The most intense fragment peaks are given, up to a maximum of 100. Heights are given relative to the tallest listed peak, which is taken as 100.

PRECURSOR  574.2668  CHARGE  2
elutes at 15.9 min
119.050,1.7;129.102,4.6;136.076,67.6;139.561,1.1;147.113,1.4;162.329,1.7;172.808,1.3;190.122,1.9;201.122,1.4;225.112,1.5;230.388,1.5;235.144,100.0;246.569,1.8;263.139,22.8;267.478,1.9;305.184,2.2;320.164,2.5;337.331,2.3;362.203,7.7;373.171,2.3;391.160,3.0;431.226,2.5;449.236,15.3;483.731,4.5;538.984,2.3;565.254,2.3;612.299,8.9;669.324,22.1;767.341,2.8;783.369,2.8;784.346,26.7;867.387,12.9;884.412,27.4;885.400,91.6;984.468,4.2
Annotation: 147.113 [y(1) +K]; 305.184 [y(3) +GT]; 362.203 [y(4) +G]; 449.236 [y(5) +S]; 612.299 [y(6) +Y]; 669.324 [y(7) +G]; 784.346 [y(8) +N[+0.9840]]; 885.400 [y(9) +T]; 984.468 [y(10) +V]; 263.139 [b(2) +YV]; 129.102 [y(1)-H2O]; 431.226 [y(5)-H2O]; 867.387 [y(9)-H2O]; 483.731 [y(10)-H2O 2+]; 235.144 [a(2)]; 565.254 [precursor-H2O 2+]; 201.122 [internal-VT]; 373.171 [internal-VTN[+0.9840]G]; 136.076 [immonium Y]
Potential peptides:
* YVTN[+0.9840]GYSGGTK	confident
Molecular formula: C50H74N12O19; Monoisotopic mass: 1146.5193 Da; Mass error: -0.2 ppm; Matched intensity: 87%; Measured neutral mass: 1146.519 Da; Residues whose order the peaks leave open: G9-T10

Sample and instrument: The biological material was derived from Homo sapiens. Precursor fragmentation: HCD.